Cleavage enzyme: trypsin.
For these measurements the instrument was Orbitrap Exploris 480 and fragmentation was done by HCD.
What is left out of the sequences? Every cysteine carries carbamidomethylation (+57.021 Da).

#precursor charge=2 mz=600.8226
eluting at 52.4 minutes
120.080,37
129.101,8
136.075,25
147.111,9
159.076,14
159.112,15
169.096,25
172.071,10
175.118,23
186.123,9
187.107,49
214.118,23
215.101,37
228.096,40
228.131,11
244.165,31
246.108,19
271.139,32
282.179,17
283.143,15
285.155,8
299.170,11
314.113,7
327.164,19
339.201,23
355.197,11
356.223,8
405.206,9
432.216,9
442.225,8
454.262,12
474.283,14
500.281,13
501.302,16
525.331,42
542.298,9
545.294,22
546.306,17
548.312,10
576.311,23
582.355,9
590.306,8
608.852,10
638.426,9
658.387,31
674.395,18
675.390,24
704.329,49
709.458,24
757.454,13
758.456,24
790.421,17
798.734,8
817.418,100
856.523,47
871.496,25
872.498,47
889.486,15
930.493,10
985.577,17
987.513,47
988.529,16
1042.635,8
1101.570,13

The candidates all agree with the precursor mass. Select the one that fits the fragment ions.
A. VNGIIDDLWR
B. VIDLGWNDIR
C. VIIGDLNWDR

Pick A, VNGIIDDLWR. Compare the matched b and y ions: 9 for A, 2 for B and 2 for C.

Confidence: 99%
Peak labels:
  175.118 y(1)
  186.123 a(2)
  214.118 b(2)
  271.139 b(3)
  285.155 int NGI
  474.283 y(3)
  704.329 y(5)
  817.418 y(6)
  930.493 y(7)
  987.513 y(8)
  1101.570 y(9)